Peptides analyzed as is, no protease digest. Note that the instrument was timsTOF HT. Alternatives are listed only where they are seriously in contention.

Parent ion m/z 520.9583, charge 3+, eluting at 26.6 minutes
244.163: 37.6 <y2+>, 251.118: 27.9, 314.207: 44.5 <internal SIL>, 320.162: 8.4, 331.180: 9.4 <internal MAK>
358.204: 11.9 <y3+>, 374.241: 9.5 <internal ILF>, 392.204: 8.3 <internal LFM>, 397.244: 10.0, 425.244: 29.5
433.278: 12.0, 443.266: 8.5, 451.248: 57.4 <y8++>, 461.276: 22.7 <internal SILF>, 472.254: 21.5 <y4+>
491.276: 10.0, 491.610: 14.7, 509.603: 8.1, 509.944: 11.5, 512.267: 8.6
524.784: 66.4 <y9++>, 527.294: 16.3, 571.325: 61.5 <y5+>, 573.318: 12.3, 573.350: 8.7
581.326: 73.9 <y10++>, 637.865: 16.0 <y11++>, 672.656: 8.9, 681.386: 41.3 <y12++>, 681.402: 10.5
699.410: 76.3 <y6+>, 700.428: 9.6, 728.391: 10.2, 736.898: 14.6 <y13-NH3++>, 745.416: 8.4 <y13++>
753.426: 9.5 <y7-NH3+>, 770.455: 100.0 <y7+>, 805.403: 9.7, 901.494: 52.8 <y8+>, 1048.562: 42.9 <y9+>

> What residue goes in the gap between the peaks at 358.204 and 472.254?
The separation is 114.050, consistent with asparagine (N) at residue mass 114.043.

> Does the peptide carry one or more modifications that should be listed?
Nope.

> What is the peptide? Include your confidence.
AQSILFMAKVNNPK
Estimated probability: 99%

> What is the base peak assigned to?
The ion y7+ accounts for m/z 770.455: the last 7 residues (AKVNNPK), charge 1+.